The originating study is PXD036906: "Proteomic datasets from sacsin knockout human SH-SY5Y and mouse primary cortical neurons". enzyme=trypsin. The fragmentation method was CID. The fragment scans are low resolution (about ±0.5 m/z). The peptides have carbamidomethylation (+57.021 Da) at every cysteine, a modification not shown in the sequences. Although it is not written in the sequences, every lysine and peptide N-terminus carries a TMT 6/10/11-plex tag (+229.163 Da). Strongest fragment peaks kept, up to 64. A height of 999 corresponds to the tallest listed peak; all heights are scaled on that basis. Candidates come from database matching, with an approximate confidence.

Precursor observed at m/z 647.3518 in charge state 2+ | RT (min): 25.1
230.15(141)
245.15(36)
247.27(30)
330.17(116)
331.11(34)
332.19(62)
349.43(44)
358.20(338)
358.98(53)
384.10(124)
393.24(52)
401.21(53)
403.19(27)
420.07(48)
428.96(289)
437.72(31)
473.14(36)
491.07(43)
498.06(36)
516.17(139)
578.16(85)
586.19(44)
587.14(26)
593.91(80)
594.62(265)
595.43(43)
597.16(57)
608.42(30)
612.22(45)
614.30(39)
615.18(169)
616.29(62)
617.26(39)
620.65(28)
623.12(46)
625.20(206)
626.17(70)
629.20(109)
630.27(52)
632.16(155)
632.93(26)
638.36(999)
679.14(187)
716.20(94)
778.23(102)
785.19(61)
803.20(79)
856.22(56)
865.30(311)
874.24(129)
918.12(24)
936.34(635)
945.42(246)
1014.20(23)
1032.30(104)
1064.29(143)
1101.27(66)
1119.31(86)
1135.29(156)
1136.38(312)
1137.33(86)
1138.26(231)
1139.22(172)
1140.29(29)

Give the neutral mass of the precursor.
Subtract 1.00728 from the m/z and multiply the result by 2: 1292.689 Da.

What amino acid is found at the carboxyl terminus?
Arginine (R).

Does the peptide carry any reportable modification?
None to report.

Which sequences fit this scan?
QASVTSAASSR [very strong]

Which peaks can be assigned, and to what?
420.07 = y4; 491.07 = y5 +A; 578.16 = y6 +S; 679.14 = y7 +T; 778.23 = y8 +V; 865.30 = y9 +S; 936.34 = y10 +A; 358.20 = b1 +Q; 428.96 = b2 +A; 516.17 = b3 +S; 615.18 = b4 +V; 716.20 = b5 +T; 803.20 = b6 +S; 874.24 = b7 +A; 945.42 = b8 +A; 1032.30 = b9 +S; 1119.31 = b10 +S; 473.14 = y5-H2O; 498.06 = b3-H2O; 597.16 = b4-H2O; 785.19 = b6-H2O; 856.22 = b7-H2O; 330.17 = a1; 401.21 = a2; 638.36 = precursor-H2O 2+; 616.29 = b4 iso1

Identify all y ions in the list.
y4, y5, y6, y7, y8, y9 and y10.

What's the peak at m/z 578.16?
m/z 578.16 is due to y6, that is, the last 6 residues (SAASSR), charge 1+.

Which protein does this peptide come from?
ubiquitinyl hydrolase 1 (Usp31, E9Q6Y8), residues 791 to 801.

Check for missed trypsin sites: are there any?
None present.